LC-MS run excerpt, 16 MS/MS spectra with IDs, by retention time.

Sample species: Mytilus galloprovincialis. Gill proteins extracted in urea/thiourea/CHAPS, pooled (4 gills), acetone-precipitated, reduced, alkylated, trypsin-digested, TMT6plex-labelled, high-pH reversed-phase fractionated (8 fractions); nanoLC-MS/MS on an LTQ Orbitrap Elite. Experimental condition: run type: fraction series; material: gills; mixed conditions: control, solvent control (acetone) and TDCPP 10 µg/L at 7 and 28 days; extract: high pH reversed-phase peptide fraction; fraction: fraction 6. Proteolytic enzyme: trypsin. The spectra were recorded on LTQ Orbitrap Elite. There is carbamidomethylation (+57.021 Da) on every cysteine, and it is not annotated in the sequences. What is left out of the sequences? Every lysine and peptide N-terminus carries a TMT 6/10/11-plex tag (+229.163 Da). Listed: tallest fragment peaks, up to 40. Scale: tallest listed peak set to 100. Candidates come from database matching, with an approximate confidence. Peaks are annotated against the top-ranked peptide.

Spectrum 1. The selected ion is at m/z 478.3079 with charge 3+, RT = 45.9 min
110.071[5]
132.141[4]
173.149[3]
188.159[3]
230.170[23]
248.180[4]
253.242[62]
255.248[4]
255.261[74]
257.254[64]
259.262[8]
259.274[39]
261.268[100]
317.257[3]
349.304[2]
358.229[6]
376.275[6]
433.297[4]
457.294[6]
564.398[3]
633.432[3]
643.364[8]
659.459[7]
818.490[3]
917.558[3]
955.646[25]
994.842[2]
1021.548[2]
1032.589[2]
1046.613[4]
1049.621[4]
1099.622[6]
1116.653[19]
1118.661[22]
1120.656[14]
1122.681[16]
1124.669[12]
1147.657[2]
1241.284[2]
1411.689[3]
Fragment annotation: 376.275 (y1) | 433.297 (y2) | 358.229 (b1) | 457.294 (b2) | 643.364 (b4) | 230.170 (tag ion)
Best match: QVADKGK
Probability: 90%
Calculated monoisotopic mass: 1431.9018 Da
Backbone bonds with an ion: 5 of 6

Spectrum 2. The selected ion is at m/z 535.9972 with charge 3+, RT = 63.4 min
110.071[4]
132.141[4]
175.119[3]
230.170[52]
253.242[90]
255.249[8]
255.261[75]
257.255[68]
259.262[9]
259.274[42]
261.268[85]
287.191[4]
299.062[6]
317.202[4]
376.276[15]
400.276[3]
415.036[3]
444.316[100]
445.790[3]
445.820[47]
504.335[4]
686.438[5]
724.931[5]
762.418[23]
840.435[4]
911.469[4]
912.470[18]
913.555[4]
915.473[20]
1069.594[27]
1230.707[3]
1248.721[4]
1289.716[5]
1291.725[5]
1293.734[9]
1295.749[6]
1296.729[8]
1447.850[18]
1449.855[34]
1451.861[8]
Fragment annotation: 376.276 (y1) | 762.418 (y5) | 287.191 (b1) | 400.276 (b2) | 1230.707 (b8) | 230.170 (tag ion)
Best match: GLSKPSSDK
Probability: 85%
Calculated monoisotopic mass: 1604.9706 Da
Backbone bonds with an ion: 4 of 8

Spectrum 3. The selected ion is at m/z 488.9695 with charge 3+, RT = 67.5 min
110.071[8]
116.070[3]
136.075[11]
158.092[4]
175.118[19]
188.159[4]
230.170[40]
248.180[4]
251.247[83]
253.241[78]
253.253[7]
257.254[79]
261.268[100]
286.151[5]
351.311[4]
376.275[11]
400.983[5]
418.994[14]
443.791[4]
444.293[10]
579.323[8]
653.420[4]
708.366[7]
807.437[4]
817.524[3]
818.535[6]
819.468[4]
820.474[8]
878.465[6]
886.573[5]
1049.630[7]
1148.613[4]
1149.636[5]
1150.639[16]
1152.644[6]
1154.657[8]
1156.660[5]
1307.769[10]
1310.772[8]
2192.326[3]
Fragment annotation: 175.118 (y1) | 579.323 (y4) | 708.366 (y5) | 807.437 (y6) | 878.465 (y7) | 886.573 (b4) | 443.791 (b4(2+)) | 1049.630 (b5) | 158.092 (y1-NH3) | 286.151 (y2-NH3) | 136.075 (imm(Y)) | 230.170 (tag ion)
Best match: KAVEYIQR
Probability: 90%
Calculated monoisotopic mass: 1463.8866 Da
Backbone bonds with an ion: 6 of 7

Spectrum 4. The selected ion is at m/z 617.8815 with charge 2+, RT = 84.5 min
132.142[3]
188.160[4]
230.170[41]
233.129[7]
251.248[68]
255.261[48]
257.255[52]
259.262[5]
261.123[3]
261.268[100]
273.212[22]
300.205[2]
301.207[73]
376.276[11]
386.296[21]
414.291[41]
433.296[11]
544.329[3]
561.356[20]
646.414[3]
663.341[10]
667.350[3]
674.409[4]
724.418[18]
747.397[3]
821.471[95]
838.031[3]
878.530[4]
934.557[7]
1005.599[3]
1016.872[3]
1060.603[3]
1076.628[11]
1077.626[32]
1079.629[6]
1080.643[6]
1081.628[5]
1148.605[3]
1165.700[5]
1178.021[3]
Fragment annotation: 376.276 (y1) | 433.296 (y2) | 561.356 (y3) | 724.418 (y4) | 821.471 (y5) | 934.557 (y6) | 301.207 (b1) | 414.291 (b2) | 674.409 (b4) | 544.329 (y3-NH3) | 273.212 (a1) | 386.296 (a2) | 646.414 (a4) | 233.129 (internal PY-CO) | 261.123 (internal PY) | 230.170 (tag ion)
Best match: AIPYQGK
Probability: 99%
Calculated monoisotopic mass: 1233.7487 Da
Backbone bonds with an ion: 6 of 6

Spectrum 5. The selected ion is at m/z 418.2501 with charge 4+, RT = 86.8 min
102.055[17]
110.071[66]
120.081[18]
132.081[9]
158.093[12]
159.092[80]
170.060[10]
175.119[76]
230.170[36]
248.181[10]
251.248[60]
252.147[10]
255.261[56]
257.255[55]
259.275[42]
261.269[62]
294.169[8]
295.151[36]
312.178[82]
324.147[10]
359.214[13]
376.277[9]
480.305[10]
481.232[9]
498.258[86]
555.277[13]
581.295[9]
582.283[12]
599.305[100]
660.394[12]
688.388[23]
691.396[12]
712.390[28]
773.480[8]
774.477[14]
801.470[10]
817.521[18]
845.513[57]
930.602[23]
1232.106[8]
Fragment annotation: 175.119 (y1) | 312.178 (y2) | 498.258 (y3) | 599.305 (y4) | 712.390 (y5) | 359.214 (b1) | 845.513 (b3) | 158.093 (y1-NH3) | 294.169 (y2-H2O) | 295.151 (y2-NH3) | 481.232 (y3-NH3) | 581.295 (y4-H2O) | 582.283 (y4-NH3) | 817.521 (a3) | 324.147 (internal WH) | 102.055 (imm(E)) | 110.071 (imm(H)) | 159.092 (imm(W)) | 230.170 (tag ion)
Best match: EKEILTWHR
Probability: 99%
Calculated monoisotopic mass: 1668.9717 Da
Backbone bonds with an ion: 7 of 8

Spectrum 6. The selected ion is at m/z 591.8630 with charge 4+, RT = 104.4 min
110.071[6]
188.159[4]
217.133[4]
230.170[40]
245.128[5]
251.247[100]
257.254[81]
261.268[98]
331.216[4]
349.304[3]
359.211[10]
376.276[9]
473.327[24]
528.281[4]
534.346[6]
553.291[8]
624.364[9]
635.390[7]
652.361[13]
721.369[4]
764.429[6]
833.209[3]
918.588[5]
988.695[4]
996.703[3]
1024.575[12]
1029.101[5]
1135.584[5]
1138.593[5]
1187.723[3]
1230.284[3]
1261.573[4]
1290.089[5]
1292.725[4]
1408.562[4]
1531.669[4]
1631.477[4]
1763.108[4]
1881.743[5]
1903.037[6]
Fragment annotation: 376.276 (y1) | 473.327 (y2) | 1187.723 (y6) | 359.211 (b1) | 721.369 (b4) | 1292.725 (b7) | 635.390 (y7-NH3(2+)) | 331.216 (a1) | 230.170 (tag ion)
Best match: EFTNKVDLEKPK
Probability: 90%
Calculated monoisotopic mass: 2363.4236 Da
Backbone bonds with an ion: 6 of 11

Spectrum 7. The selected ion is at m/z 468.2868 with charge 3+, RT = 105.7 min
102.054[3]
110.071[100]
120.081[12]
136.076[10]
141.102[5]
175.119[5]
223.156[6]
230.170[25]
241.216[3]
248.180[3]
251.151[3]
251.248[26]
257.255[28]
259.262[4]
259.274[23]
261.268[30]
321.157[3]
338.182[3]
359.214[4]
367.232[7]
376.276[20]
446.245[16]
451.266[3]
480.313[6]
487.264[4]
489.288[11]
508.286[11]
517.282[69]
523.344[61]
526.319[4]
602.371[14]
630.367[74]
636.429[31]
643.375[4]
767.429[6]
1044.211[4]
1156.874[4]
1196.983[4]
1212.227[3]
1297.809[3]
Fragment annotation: 376.276 (y1) | 523.344 (y2) | 636.429 (y3) | 359.214 (b1) | 446.245 (b2) | 517.282 (b3) | 630.367 (b4) | 767.429 (b5) | 489.288 (a3) | 602.371 (a4) | 223.156 (internal LH-CO) | 251.151 (internal LH) | 102.054 (imm(E)) | 110.071 (imm(H)) | 120.081 (imm(F)) | 230.170 (tag ion)
Best match: ESALHIFK
Probability: 99%
Calculated monoisotopic mass: 1401.8386 Da
Backbone bonds with an ion: 7 of 7

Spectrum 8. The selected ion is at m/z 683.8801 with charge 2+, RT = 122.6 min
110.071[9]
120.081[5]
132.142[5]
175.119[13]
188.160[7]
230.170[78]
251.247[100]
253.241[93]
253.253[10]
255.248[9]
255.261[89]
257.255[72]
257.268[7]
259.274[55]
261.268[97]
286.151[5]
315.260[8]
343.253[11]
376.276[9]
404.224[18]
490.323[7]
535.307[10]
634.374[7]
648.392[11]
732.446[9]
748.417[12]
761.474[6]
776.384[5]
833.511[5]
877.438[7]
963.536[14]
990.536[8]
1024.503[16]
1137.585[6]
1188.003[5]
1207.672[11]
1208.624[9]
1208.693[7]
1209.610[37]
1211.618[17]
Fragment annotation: 175.119 (y1) | 404.224 (y3) | 776.384 (y7) | 877.438 (y8) | 1024.503 (y9) | 343.253 (b1) | 490.323 (b2) | 648.392 (b4) | 761.474 (b5) | 963.536 (b7) | 286.151 (y2-NH3) | 315.260 (a1) | 120.081 (imm(F)) | 230.170 (tag ion)
Best match: LFTGLSDTQR
Probability: 90%
Calculated monoisotopic mass: 1365.7455 Da
Backbone bonds with an ion: 7 of 9
Looks chimeric with: GFTVNIEK, charge 2, m/z 683.41; its peaks: 376.276 (y1) | 535.307 (b3) | 634.374 (b4) | 732.446 (y4) | 748.417 (b5)

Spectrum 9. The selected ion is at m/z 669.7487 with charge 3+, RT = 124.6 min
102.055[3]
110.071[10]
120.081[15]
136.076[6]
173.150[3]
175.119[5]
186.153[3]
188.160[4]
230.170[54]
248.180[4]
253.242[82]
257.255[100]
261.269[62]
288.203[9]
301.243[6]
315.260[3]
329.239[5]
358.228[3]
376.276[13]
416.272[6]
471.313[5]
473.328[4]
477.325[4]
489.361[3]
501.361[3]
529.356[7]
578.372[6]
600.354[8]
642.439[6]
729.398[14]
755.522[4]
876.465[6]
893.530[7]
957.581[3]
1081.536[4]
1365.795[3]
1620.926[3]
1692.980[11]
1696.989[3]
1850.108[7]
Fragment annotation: 376.276 (y1) | 477.325 (y2) | 578.372 (y3) | 1365.795 (y8) | 329.239 (b1) | 416.272 (b2) | 529.356 (b3) | 642.439 (b4) | 755.522 (b5) | 957.581 (b7) | 301.243 (a1) | 501.361 (a3) | 230.170 (tag ion)
Best match: VSLILSDKDTTK
Probability: 90%
Calculated monoisotopic mass: 2006.2232 Da
Backbone bonds with an ion: 9 of 11

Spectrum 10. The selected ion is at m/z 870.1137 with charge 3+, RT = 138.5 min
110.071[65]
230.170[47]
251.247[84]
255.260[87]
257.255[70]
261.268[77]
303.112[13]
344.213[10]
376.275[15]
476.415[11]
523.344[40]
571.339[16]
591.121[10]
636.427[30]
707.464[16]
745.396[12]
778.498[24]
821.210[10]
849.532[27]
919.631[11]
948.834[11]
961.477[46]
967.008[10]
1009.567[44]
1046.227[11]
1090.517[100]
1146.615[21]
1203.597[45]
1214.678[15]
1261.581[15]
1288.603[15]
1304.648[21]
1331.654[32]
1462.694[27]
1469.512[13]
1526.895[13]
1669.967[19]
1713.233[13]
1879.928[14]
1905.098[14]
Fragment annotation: 376.275 (y1) | 523.344 (y2) | 636.427 (y3) | 707.464 (y4) | 778.498 (y5) | 849.532 (y6) | 1009.567 (y7) | 1146.615 (y8) | 344.213 (b1) | 571.339 (b3) | 745.396 (b5) | 961.477 (b7) | 1090.517 (b8) | 1203.597 (b9) | 1331.654 (b10) | 1462.694 (b11) | 303.112 (internal CAA) | 110.071 (imm(H)) | 230.170 (tag ion)
Best match: NLNSSTDELQMHCAAAIFK
Probability: 99%
Calculated monoisotopic mass: 2607.3191 Da
Backbone bonds with an ion: 15 of 18

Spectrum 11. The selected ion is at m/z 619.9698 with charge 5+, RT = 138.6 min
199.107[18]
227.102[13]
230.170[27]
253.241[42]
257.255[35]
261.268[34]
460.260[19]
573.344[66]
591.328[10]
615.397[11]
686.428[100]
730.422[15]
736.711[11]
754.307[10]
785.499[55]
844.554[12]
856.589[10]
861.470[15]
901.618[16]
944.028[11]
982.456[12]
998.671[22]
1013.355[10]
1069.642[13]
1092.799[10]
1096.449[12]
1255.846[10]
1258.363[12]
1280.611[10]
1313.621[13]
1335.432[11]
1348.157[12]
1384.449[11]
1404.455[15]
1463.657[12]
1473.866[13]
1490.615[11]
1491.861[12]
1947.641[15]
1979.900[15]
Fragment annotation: 901.618 (y4) | 998.671 (y5) | 460.260 (b2) | 573.344 (b3) | 686.428 (b4) | 785.499 (b5) | 230.170 (tag ion)
Best match: ETLLVMSGLKDPEPEPPAKK
Probability: 90%
Calculated monoisotopic mass: 3094.8123 Da
Backbone bonds with an ion: 6 of 19

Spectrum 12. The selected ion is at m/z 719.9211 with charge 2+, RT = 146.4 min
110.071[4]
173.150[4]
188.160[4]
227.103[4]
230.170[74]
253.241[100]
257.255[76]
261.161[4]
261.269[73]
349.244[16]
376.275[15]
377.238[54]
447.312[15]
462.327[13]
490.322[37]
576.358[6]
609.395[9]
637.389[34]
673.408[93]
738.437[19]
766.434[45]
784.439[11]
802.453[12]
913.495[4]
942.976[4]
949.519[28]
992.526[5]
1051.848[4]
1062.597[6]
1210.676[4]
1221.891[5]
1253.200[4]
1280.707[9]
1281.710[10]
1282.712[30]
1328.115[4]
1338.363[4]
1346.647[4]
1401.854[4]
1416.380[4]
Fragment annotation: 376.275 (y1) | 447.312 (y2) | 576.358 (y3) | 673.408 (y4) | 802.453 (y5) | 949.519 (y6) | 1062.597 (y7) | 377.238 (b1) | 490.322 (b2) | 637.389 (b3) | 766.434 (b4) | 992.526 (b6) | 784.439 (y5-H2O) | 349.244 (a1) | 462.327 (a2) | 609.395 (a3) | 738.437 (a4) | 227.103 (internal EP) | 261.161 (internal IF) | 230.170 (tag ion)
Best match: FIFEPEAK
Probability: 99%
Calculated monoisotopic mass: 1437.8273 Da
Backbone bonds with an ion: 7 of 7

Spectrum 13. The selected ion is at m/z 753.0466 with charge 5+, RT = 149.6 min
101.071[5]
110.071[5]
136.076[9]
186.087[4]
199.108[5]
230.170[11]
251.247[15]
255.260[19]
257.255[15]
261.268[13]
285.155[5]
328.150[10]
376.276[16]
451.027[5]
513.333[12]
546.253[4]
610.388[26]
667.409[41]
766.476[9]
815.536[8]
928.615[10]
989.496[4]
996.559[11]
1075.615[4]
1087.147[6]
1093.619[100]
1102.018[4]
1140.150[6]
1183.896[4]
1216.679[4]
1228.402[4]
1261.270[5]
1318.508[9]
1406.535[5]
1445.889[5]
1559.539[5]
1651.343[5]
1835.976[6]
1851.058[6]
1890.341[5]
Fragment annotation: 376.276 (y1) | 513.333 (y2) | 610.388 (y3) | 667.409 (y4) | 766.476 (y5) | 996.559 (y7) | 1093.619 (y8) | 815.536 (b3) | 928.615 (b4) | 1075.615 (y8-H2O) | 186.087 (internal GQ) | 199.108 (internal TP) | 285.155 (internal VGQ) | 328.150 (internal ETP) | 546.253 (internal PEGYV) | 101.071 (imm(Q)) | 110.071 (imm(H)) | 136.076 (imm(Y)) | 230.170 (tag ion)
Best match: KVEIPLKETPEGYVGQLVPTEVGPHK
Probability: 90%
Calculated monoisotopic mass: 3760.1950 Da
Backbone bonds with an ion: 9 of 25

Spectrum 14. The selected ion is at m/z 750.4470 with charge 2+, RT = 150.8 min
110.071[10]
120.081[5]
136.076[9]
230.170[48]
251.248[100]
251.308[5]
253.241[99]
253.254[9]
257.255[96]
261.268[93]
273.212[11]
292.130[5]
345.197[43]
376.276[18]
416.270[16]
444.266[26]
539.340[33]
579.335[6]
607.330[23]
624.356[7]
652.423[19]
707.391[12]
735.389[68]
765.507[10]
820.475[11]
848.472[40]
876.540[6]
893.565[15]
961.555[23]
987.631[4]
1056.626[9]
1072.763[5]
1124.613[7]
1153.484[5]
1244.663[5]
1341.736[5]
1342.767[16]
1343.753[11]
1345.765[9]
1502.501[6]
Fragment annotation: 376.276 (y1) | 539.340 (y2) | 652.423 (y3) | 765.507 (y4) | 893.565 (y5) | 1056.626 (y6) | 345.197 (b1) | 444.266 (b2) | 607.330 (b3) | 735.389 (b4) | 848.472 (b5) | 961.555 (b6) | 1124.613 (b7) | 876.540 (y5-NH3) | 416.270 (a2) | 579.335 (a3) | 707.391 (a4) | 820.475 (a5) | 136.076 (imm(Y)) | 230.170 (tag ion)
Best match: DVYQLIYK
Probability: 99%
Calculated monoisotopic mass: 1498.8801 Da
Backbone bonds with an ion: 7 of 7

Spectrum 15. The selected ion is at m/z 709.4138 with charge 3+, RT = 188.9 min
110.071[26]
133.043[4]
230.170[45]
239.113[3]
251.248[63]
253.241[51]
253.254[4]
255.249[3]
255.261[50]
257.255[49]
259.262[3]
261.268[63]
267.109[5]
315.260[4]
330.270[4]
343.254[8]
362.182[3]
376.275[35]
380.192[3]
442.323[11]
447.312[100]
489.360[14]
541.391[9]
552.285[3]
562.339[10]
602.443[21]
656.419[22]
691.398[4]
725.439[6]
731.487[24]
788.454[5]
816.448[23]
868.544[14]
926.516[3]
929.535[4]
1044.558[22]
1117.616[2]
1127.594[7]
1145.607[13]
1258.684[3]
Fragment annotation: 376.275 (y1) | 489.360 (y2) | 602.443 (y3) | 731.487 (y4) | 868.544 (y5) | 343.254 (b1) | 442.323 (b2) | 541.391 (b3) | 656.419 (b4) | 816.448 (b5) | 929.535 (b6) | 1044.558 (b7) | 1145.607 (b8) | 1258.684 (b9) | 1127.594 (b8-H2O) | 315.260 (a1) | 788.454 (a5) | 1117.616 (a8) | 362.182 (internal IHE-H2O) | 380.192 (internal IHE) | 110.071 (imm(H)) | 133.043 (imm(C(cam))) | 230.170 (tag ion)
Best match: IVVDCIDTIHELLK
Probability: 99%
Calculated monoisotopic mass: 2125.2223 Da
Backbone bonds with an ion: 13 of 13

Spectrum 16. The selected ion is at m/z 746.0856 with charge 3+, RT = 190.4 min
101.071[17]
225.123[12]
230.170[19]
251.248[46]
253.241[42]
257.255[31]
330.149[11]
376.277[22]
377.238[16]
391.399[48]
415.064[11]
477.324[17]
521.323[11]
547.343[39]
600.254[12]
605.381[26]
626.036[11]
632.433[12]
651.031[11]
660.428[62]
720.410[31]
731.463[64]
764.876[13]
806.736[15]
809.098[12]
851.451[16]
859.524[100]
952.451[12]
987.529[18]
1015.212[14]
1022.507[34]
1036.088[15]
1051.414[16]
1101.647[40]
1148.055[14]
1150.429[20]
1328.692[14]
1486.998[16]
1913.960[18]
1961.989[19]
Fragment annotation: 376.277 (y1) | 477.324 (y2) | 605.381 (y3) | 720.410 (y4) | 851.451 (y5) | 1022.507 (y7) | 377.238 (b1) | 547.343 (b3) | 660.428 (b4) | 731.463 (b5) | 859.524 (b6) | 1101.647 (b8) | 632.433 (a4) | 101.071 (imm(Q)) | 230.170 (tag ion)
Best match: FIGIAQIELGNMDQTK
Probability: 99%
Calculated monoisotopic mass: 2235.2339 Da
Backbone bonds with an ion: 12 of 15